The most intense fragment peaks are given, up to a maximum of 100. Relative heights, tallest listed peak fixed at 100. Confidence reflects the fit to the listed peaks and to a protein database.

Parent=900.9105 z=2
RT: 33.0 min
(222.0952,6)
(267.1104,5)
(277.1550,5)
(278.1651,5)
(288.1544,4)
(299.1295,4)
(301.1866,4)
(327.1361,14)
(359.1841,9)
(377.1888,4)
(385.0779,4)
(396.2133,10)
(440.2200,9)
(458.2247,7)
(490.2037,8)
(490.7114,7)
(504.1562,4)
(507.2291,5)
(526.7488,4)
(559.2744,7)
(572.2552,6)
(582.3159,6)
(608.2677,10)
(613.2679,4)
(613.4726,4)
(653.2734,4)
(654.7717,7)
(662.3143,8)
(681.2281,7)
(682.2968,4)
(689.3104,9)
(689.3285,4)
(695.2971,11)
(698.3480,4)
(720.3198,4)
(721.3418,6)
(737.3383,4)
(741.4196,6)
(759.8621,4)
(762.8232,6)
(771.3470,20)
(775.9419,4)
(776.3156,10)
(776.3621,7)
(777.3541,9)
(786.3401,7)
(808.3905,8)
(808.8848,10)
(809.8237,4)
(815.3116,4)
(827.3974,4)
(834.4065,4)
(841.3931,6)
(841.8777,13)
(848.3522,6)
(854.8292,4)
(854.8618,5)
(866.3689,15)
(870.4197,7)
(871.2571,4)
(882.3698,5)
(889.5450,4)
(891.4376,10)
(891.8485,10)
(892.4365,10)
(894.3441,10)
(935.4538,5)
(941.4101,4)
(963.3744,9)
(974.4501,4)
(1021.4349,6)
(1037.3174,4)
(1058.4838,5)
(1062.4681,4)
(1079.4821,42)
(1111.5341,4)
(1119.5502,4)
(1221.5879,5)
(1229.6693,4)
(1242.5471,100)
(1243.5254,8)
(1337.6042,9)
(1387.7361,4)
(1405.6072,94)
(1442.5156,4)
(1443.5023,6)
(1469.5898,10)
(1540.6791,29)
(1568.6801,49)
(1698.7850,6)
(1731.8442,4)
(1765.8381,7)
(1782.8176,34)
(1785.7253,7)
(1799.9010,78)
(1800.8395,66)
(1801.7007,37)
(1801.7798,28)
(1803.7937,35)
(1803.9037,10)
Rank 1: MYGEKQENVYYYIT (confidence 0.99)
Molecular formula: C83H117N17O26S
Calculated monoisotopic mass: 1799.8076 Da
Share of listed intensity explained: 35%
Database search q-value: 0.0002
Protein: Pyruvate dehydrogenase E1 component (aceE, P0AFG9)
Species: Escherichia coli
Precursor neutral mass: 1799.806 Da
Residues the ladder does not order: M1-Q6
Fragment annotation: b10 1242.5471, b11 1405.6072, b12 1568.6801, b9 1079.4821, a12 1540.6791, b7 866.3689, b12-NH3^2 776.3156, y3 396.2133, internal YYI 440.2200, b8-NH3 963.3744, y4 559.2744, b8^2 490.7114, b13^2 841.3931, b7-H2O 848.3522, y7 935.4538, b10-NH3^2 613.2679, b9-NH3 1062.4681, b6 737.3383

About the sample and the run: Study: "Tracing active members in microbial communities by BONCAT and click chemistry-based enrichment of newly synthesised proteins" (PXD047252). Species listed for the study: Saccharomyces cerevisiae and Escherichia coli str. K-12 substr. W3110. Experimental condition: extract: newly synthesised protein eluate (amino acid-blocked streptavidin beads). Proteolytic enzyme: trypsin. Source instrument: Bruker Daltonics timsTOF series.